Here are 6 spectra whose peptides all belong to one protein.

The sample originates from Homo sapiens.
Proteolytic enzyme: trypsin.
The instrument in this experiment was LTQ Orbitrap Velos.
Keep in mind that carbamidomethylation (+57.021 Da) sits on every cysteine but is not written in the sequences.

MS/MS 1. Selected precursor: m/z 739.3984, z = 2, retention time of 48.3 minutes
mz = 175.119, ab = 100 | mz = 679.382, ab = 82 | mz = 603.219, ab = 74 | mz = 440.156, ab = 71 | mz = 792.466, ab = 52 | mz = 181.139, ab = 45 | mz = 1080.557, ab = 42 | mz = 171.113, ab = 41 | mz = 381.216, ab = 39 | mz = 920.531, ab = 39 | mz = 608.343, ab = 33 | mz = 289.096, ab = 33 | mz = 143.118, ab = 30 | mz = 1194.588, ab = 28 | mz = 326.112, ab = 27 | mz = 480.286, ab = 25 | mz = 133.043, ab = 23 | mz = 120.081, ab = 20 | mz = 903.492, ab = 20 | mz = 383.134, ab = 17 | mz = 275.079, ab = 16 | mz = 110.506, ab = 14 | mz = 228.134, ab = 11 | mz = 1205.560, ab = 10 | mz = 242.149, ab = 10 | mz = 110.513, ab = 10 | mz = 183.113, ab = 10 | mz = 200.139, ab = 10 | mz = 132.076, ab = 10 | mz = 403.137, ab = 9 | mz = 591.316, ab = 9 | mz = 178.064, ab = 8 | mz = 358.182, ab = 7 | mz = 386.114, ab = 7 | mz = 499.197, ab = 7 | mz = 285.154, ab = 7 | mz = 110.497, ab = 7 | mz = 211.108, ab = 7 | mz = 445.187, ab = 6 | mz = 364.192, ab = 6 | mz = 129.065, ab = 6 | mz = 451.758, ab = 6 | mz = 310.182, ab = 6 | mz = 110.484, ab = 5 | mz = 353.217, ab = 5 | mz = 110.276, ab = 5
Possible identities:
1) IGLNCQLAQVAER[Label:13C(6)] | confident, 99%
Annotation:
y6 679.38
y7 792.47
y1 181.14
y9 1080.56
b2 171.11
y3 381.22
y8 920.53
y5 608.34
int(CQ) 289.10
a2 143.12
y10 1194.59
y4 480.29
imm. C(cam) 133.04
y8-NH3 903.49
int(NC) 275.08
int(LN) 228.13
int(QL) 242.15
int(LN-CO) 200.14
int(NCQ) 403.14
y5-NH3 591.32
int(GLN) 285.15
int(GLNC) 445.19
y3-NH3 364.19
y8-H2O^2+ 451.76
y2 310.18

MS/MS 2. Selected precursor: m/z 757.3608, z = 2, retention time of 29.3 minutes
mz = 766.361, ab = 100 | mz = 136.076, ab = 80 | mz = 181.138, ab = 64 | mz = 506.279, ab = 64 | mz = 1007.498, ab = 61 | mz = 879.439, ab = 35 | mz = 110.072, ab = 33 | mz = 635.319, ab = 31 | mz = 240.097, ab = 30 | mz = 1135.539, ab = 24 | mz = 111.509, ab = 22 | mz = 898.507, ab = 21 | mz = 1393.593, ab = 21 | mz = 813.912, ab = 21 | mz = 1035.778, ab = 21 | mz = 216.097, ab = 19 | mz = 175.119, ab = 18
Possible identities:
1) YSQQQLMETSHR[Label:13C(6)] | confident, 99%
Annotation:
y6 766.36
imm. Y 136.08
y1 181.14
y4 506.28
y8 1007.50
y7 879.44
imm. H 110.07
y5 635.32
int(SQ) 216.10

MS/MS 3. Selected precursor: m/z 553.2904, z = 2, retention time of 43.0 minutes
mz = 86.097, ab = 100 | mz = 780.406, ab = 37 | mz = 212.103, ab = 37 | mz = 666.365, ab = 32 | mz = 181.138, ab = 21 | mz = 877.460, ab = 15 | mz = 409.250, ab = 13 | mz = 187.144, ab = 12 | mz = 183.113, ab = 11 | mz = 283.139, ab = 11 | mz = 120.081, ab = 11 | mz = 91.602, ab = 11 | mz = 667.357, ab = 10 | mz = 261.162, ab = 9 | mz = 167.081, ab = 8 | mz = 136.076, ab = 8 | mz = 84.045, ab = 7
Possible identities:
1) IDPNAWVER[Label:13C(6)] | confident, 99%
Annotation:
imm. L/I 86.10
y6 780.41
int(PN) 212.10
y5 666.37
y1 181.14
y7 877.46
y3 409.25
int(PNA) 283.14
imm. E-H2O 84.05

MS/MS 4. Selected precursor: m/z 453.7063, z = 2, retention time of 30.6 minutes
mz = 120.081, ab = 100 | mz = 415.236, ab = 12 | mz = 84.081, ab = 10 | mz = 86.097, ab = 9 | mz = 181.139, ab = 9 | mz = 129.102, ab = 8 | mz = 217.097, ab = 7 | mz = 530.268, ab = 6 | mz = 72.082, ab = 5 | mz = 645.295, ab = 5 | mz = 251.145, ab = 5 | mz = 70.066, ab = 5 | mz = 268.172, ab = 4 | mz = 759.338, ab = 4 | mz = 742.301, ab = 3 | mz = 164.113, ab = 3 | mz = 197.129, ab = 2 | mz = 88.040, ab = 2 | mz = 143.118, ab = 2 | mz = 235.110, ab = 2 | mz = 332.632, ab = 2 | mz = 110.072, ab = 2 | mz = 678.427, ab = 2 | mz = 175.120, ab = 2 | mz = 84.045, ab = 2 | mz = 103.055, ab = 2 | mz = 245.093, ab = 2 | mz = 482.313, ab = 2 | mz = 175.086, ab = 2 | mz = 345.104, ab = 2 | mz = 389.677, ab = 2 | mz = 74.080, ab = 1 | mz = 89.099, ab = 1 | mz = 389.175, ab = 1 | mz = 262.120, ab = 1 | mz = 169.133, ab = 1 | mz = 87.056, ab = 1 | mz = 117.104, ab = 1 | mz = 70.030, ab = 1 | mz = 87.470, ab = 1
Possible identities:
1) FNDDFSR[Label:13C(6)] | confident, 99%
Annotation:
imm. F 120.08
y3 415.24
y1 181.14
int(FS-H2O) 217.10
y4 530.27
y5 645.30
y2-NH3 251.15
y2 268.17
y6 759.34
y1-NH3 164.11
imm. D 88.04
int(FS) 235.11
b2-NH3 245.09
int(NDD) 345.10
b2 262.12
imm. N 87.06

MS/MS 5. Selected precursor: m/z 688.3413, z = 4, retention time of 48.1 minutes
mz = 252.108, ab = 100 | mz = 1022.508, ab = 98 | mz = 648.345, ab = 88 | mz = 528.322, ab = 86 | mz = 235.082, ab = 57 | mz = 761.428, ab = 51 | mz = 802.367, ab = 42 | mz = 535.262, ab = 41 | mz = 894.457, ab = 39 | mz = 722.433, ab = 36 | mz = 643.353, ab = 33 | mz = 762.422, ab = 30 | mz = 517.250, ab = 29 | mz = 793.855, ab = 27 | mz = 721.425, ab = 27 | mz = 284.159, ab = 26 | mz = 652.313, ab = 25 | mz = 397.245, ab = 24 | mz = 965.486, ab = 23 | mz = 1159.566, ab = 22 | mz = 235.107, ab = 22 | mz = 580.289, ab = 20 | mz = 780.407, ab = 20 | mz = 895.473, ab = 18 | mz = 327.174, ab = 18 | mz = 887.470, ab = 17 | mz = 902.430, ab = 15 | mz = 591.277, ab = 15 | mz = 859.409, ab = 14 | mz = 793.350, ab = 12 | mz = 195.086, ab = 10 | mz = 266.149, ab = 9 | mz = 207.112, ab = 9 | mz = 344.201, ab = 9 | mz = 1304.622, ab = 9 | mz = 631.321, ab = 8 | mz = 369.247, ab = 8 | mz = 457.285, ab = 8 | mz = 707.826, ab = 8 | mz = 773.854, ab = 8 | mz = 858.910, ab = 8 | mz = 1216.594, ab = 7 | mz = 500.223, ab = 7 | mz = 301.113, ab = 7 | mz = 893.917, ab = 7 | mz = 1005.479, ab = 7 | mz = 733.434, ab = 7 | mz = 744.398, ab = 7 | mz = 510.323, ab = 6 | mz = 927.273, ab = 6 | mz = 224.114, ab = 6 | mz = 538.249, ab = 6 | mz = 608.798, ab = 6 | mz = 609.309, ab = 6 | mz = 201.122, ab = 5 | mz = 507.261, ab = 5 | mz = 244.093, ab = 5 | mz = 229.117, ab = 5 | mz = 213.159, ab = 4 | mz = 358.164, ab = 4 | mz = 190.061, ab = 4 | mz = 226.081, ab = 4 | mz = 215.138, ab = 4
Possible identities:
1) NHPSVIIWSLGNESGHGANHDALYR[Label:13C(6)] | confident, 99%
Annotation:
b2 252.11
y9 1022.51
b6 648.35
y4 528.32
b2-NH3 235.08
b7 761.43
y15^2+ 802.37
b5 535.26
y7 894.46
y5 643.35
b5-H2O 517.25
y15-NH3^2+ 793.86
int(PSV) 284.16
y12^2+ 652.31
int(PSVI) 397.25
y8 965.49
y10 1159.57
y10^2+ 580.29
y6 780.41
y2-NH3 327.17
y17^2+ 902.43
y16^2+ isotope 859.41
int(GH) 195.09
int(PSV-H2O) 266.15
y2 344.20
b6-NH3 631.32
y3 457.29
y13-H2O^2+ 707.83
y14^2+ 773.85
y16^2+ 858.91
y11 1216.59
int(GNE) 301.11
y17-NH3^2+ 893.92
y9-NH3 1005.48
a7 733.43
b7-NH3 744.40
a2 224.11
y11^2+ 608.80
int(SL) 201.12
int(NE) 244.09
int(VI) 213.16
int(NE-H2O) 226.08

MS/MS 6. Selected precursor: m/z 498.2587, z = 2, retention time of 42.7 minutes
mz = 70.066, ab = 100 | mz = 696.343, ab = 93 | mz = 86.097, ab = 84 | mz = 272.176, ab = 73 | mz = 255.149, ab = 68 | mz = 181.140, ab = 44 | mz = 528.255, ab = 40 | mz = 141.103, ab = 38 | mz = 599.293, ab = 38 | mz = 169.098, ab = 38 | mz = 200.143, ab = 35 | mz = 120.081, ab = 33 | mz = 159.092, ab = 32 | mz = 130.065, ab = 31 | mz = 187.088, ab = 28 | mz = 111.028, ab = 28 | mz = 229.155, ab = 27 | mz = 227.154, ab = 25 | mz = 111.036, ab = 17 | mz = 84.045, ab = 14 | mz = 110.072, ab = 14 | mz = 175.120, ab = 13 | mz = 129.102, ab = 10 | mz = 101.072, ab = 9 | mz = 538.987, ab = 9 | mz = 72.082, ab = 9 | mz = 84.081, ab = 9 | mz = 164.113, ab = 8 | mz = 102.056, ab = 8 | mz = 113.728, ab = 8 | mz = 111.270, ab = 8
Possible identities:
1) WLPAMSER[Label:13C(6)] | confident, 98%
Annotation:
imm. P 70.07
y6 696.34
imm. L/I 86.10
a2 272.18
y1 181.14
y4 528.26
int(PA-CO) 141.10
b5 599.29
int(PA) 169.10
imm. W 159.09
imm. E-H2O 84.05
y1-NH3 164.11
imm. E 102.06

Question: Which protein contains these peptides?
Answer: Beta-galactosidase (lacZ, P00722, Escherichia coli).

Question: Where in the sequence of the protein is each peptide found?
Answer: FNDDFSR (232-238), WLPAMSER (433-440), NHPSVIIWSLGNESGHGANHDALYR (450-474), IDPNAWVER (802-810), IGLNCQLAQVAER (883-895), YSQQQLMETSHR (963-974).

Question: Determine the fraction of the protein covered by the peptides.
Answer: The covered part amounts to 74 of 1024 residues (7%).